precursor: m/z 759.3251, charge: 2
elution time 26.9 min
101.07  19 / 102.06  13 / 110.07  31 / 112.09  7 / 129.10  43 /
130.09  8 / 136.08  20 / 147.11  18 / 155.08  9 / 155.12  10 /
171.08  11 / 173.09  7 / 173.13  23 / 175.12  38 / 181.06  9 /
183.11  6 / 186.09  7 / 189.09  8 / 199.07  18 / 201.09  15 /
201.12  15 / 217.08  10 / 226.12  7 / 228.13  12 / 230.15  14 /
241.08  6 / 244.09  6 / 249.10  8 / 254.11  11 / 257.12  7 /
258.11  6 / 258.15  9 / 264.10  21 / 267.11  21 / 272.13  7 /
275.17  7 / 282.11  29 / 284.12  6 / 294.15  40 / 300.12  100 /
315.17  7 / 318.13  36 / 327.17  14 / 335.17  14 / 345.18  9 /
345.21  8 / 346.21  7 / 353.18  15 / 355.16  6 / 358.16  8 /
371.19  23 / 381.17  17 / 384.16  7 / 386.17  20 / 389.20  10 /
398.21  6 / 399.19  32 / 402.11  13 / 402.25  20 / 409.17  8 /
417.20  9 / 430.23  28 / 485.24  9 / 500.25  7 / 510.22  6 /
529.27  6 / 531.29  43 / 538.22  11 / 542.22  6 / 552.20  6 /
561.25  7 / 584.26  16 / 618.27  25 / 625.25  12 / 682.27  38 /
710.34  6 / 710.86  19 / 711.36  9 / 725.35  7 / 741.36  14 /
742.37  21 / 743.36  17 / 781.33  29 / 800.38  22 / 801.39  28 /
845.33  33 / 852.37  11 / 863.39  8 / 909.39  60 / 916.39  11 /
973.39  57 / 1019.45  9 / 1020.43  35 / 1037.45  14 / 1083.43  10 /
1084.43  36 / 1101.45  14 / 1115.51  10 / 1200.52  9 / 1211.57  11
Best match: ESTVQGAYGSEDM[Oxidation]K
How sure: secure
Lower-ranked matches: none in contention
Precursor mass error: +0.3 ppm
Share of listed intensity explained: 48%
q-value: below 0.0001
Taxon: Homo sapiens
Ion assignments: 147.11 y1; 294.15 y2; 409.17 y3; 538.22 y4; 625.25 y5; 682.27 y6; 845.33 y7; 973.39 y9; 1101.45 y10; 1200.52 y11; 217.08 b2; 318.13 b3; 417.20 b4; 129.10 y1-H2O; 130.09 y1-NH3; 230.15 y2-CH4SO; 345.18 y3-CH4SO; 561.25 y5-CH4SO; 618.27 y6-CH4SO; 781.33 y7-CH4SO; 852.37 y8-CH4SO; 909.39 y9-CH4SO; 1037.45 y10-CH4SO; 1083.43 y10-H2O; 1084.43 y10-NH3; 542.22 y10-H2O^2; 199.07 b2-H2O; 300.12 b3-H2O; 399.19 b4-H2O; 584.26 b6-H2O; 102.06 a1; 189.09 a2; 389.20 a4; 257.12 int. QGA; 101.07 imm(Q); 136.08 imm(Y)

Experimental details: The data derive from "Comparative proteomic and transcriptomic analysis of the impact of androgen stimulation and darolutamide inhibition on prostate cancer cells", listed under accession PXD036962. The biological material was derived from Homo sapiens. Experimental condition: strain: VCaP; material: prostate cancer cell line. enzyme=trypsin. Measured on Q Exactive Plus (HCD).